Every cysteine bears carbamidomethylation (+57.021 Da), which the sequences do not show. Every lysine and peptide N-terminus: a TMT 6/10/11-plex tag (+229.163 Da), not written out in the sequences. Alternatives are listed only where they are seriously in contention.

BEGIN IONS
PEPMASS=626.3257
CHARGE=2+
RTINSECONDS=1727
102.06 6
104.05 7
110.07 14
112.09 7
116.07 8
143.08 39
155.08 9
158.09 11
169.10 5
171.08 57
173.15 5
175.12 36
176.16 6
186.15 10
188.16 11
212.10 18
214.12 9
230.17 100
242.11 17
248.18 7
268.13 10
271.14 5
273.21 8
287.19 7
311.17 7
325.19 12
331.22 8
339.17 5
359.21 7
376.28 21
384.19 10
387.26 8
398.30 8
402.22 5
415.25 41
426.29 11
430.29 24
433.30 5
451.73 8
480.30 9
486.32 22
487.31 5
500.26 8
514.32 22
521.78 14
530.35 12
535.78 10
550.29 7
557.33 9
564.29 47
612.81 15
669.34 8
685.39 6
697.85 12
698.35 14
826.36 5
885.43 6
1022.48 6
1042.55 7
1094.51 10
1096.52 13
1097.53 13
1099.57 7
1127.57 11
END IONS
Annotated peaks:
104.05 → imm(M)
112.09 → imm(R-NH3)
158.09 → y1-NH3+
175.12 → y1+
230.17 → intact tag
398.30 → a2+
426.29 → b2+
557.33 → b3+
685.39 → b5+
826.36 → y8+
Proposed sequence: PVMAGSSSMR
Probability correct: 60%
Precursor neutral mass: 1250.637 Da

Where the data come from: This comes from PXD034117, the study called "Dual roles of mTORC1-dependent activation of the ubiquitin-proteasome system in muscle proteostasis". Taxon: Mus musculus. For digestion, trypsin was used. MS used: Q Exactive HF.